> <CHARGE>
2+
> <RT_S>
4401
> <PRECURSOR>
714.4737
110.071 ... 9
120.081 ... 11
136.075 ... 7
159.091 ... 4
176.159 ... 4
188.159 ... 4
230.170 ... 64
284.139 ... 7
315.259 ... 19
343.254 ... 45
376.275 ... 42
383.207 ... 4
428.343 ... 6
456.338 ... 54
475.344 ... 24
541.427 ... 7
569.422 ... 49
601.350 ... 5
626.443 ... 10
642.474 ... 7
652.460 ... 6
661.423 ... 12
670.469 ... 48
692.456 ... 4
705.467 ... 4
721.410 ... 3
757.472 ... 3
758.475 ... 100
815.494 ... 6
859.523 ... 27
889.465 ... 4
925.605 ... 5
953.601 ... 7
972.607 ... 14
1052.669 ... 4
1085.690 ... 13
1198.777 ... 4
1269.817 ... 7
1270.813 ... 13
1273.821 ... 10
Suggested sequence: (+229.16)-LLLTPWVK(+229.16)
Reliability: 99%
Theoretical neutral mass: 1426.9318 Da
Mass error: +0.8 ppm
Backbone bonds with an ion: 7 of 7
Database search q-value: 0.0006
Observed mass: 1426.933 Da
Order not fixed by the main ion series: none
Marked peaks:
159.091: imm(W)
230.170: intact tag
284.139: internal PW
315.259: a1
343.254: b1
376.275: y1
383.207: internal PWV
428.343: a2
456.338: b2
475.344: y2
541.427: a3
569.422: b3
642.474: a4
652.460: b4-18
661.423: y3
670.469: b4
705.467: precursor-18^2
758.475: y4
859.523: y5
925.605: a6
953.601: b6
972.607: y6
1052.669: b7
1085.690: y7

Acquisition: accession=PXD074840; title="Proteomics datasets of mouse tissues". The biological source of the sample is Mus musculus. Sample conditions: strain: C57BL/6N; sex: male and female mixed in TMT set. The protease here was trypsin. Precursors were fragmented using HCD; instrument: Orbitrap Exploris 240.